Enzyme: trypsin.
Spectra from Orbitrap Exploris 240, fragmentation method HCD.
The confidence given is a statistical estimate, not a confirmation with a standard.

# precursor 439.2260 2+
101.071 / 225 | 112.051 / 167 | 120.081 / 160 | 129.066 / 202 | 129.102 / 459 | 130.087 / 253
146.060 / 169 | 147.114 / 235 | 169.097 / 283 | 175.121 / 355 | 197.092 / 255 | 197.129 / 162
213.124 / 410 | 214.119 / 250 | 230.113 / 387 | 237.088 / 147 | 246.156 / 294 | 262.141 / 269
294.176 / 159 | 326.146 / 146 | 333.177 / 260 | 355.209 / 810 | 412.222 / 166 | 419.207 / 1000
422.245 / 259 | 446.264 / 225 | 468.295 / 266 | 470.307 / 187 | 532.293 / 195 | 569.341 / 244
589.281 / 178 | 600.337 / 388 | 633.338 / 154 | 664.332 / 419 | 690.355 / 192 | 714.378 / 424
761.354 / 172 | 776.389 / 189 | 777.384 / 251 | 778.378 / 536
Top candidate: VNAM[Oxidation]LADK [confident, 99%]
Mods: oxidation on M4; Elemental formula: C36H64N10O13S; Monoisotopic mass: 876.4375 Da; Share of listed intensity explained: 36%; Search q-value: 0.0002; Observed mass: 876.437 Da; Stretches of unproven order: A3-M4
Peak annotations:
778.378: y7
129.102: y1-H2O
714.378: y7-CH4SO
664.332: y6
600.337: y6-CH4SO
262.141: y2
333.177: y3
197.092: b2-NH3
130.087: y1-NH3
214.119: b2
147.114: y1
446.264: y4
761.354: y7-NH3